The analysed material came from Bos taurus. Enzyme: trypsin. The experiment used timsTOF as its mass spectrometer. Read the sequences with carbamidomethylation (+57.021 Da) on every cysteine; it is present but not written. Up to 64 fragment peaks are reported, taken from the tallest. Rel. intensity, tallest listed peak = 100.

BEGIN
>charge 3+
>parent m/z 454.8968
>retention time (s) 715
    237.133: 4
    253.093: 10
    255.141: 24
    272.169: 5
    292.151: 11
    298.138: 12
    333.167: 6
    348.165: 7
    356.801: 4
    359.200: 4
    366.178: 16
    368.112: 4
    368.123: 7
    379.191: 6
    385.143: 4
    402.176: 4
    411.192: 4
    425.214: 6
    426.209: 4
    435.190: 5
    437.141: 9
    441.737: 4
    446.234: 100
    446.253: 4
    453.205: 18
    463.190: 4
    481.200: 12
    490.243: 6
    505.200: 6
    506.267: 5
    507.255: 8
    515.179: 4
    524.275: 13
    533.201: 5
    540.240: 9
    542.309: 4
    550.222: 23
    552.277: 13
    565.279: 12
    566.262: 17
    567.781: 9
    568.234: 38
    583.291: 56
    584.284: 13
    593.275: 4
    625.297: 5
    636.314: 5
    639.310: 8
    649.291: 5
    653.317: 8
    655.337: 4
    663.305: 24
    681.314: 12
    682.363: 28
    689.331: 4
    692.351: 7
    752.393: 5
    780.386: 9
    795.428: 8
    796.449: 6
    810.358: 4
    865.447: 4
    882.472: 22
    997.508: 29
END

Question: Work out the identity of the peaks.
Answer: 272.169 [y2]; 359.200 [y3]; 446.234 [y4]; 583.291 [y5]; 292.151 [y5++]; 682.363 [y6]; 795.428 [y7]; 882.472 [y8]; 441.737 [y8++]; 997.508 [y9]; 567.781 [y10++]; 625.297 [y11++]; 366.178 [b3]; 481.200 [b4]; 568.234 [b5]; 681.314 [b6]; 780.386 [b7]; 255.141 [y2-NH3]; 565.279 [y5-H2O]; 566.262 [y5-NH3]; 333.167 [y6-NH3++]; 865.447 [y8-NH3]; 490.243 [y9-H2O++]; 348.165 [b3-H2O]; 463.190 [b4-H2O]; 550.222 [b5-H2O]; 663.305 [b6-H2O]; 453.205 [a4]; 540.240 [a5]; 752.393 [a7]; 237.133 [internal VH]; 253.093 [internal DH]

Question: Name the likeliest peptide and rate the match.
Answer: LDHDSLVHSSPR
Confidence: 99%